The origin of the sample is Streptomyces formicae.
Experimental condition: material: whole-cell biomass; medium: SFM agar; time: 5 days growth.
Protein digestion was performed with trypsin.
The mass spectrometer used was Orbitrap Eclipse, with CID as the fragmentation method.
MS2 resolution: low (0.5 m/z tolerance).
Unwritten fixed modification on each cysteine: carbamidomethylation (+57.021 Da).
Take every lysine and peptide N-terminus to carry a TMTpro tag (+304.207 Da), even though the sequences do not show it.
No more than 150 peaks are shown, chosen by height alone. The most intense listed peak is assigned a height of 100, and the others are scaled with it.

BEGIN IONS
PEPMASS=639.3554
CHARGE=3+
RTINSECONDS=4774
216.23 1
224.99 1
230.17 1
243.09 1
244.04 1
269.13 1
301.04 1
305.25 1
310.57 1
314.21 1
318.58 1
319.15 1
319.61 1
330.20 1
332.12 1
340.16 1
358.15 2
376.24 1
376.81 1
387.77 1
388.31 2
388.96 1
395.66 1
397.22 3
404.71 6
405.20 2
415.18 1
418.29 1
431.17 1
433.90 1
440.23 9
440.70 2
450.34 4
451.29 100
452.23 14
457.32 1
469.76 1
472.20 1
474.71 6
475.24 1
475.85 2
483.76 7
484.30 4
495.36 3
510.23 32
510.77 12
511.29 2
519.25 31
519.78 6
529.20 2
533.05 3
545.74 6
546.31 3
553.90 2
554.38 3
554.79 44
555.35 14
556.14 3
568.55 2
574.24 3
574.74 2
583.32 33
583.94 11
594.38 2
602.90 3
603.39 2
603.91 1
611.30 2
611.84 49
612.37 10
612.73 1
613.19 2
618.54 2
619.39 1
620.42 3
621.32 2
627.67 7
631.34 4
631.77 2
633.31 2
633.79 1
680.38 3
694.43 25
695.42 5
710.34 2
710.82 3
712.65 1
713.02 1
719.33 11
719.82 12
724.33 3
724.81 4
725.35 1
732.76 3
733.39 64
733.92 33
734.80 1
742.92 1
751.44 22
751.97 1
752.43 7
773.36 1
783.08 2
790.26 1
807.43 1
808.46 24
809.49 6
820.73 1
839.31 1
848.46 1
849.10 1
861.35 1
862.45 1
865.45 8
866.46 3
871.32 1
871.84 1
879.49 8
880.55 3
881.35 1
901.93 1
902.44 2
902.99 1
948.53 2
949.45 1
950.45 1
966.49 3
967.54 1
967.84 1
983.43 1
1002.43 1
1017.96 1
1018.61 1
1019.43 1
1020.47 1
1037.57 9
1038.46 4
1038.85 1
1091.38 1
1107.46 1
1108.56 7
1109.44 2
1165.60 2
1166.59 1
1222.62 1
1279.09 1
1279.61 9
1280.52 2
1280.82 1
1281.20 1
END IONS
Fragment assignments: 451.29 = y1 +K, 694.43 = y3 +GW, 808.46 = y5 +GG, 404.71 = y5^2, 879.49 = y6 +A, 440.23 = y6^2, 680.38 = b3 +IDF, 865.45 = b5 +AN, 966.49 = b6 +T, 483.76 = b6^2, 1037.57 = b7 +A, 519.25 = b7^2, 1108.56 = b8 +A, 554.79 = b8^2, 611.84 = b10^2 +GG, 1279.61 = b11 +G, 620.42 = y2-NH3, 948.53 = b6-H2O, 474.71 = b6-H2O^2, 510.23 = b7-H2O^2, 602.90 = b10-H2O^2, 631.34 = b11-H2O^2, 724.33 = b12-H2O^2, 583.32 = y9^2 or b9^2, 733.39 = b12^2 or y4-H2O, 751.44 = y4 or b4, 452.23 = y1 13C, 695.42 = y3 13C, 809.49 = y5 13C, 866.46 = b5 13C, 880.55 = y6 13C, 949.45 = b6-H2O 13C, 967.54 = b6 13C, 1038.46 = b7 13C, 1109.44 = b8 13C, 1280.52 = b11 13C
Best hit: IDFANTAAGGGWK
Confidence: 99%
Modified residues: only the fixed ones | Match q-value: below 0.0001 | Protein: Calcium-binding protein (KY5_3621c, A0A291QAC4) | Residues: 134-146 | Measured neutral mass: 1915.044 Da | Stretches of unproven order: I1-F3, A4-N5